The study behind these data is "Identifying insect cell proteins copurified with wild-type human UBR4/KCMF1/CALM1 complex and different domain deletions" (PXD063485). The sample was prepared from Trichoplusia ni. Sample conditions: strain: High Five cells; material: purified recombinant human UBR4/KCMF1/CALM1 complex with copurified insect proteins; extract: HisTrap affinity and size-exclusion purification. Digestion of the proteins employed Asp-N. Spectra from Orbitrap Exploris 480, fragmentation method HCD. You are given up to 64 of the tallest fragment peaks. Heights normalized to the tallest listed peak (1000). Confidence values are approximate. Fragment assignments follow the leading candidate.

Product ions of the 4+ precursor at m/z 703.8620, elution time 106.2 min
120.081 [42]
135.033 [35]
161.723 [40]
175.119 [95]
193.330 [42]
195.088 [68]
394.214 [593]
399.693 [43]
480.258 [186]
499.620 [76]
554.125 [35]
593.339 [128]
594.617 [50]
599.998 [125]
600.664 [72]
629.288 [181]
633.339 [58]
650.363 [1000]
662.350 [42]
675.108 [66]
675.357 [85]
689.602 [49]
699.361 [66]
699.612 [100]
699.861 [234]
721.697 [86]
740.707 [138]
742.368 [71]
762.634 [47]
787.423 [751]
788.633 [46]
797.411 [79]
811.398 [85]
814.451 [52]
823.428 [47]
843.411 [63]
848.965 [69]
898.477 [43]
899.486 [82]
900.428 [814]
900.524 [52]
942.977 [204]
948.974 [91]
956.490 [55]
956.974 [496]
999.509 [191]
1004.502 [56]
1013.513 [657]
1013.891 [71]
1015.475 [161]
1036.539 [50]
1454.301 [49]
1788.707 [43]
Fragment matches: 175.119: y1, 480.258: y4, 593.339: y5, 650.363: y6, 787.423: y7, 394.214: y7²⁺, 499.620: y14³⁺, 848.965: y16²⁺, 899.486: y17²⁺, 599.998: y17³⁺, 675.108: y25⁴⁺, 629.288: b5, 742.368: b6, 900.428: b8, 1015.475: b9, 843.411: b16²⁺, 956.974: b18²⁺, 1013.513: b19²⁺, 721.697: b20³⁺, 740.707: b21³⁺, 797.411: b23³⁺, 633.339: y6-NH3, 811.398: b7-H2O, 1004.502: b19-H2O²⁺, 699.361: p-H2O⁴⁺, 699.612: p-NH3⁴⁺, 195.088: int. HG, 120.081: Imm-F, 675.357: y25⁴⁺+i, 699.861: p-NH3⁴⁺+i
ID: DRLEDLSADTAEARAANILHGLGFTR [firm]
PTMs: none; Formula: C119H194N38O41; Monoisotopic mass: 2811.4264 Da; Error: -2.7 ppm; Protein's organism: Trichoplusia ni; Precursor neutral mass: 2811.419 Da; Residues the ladder does not order: R2-D5, S7-A8, A11-E12, A13-A16, N17-I18, F24-T25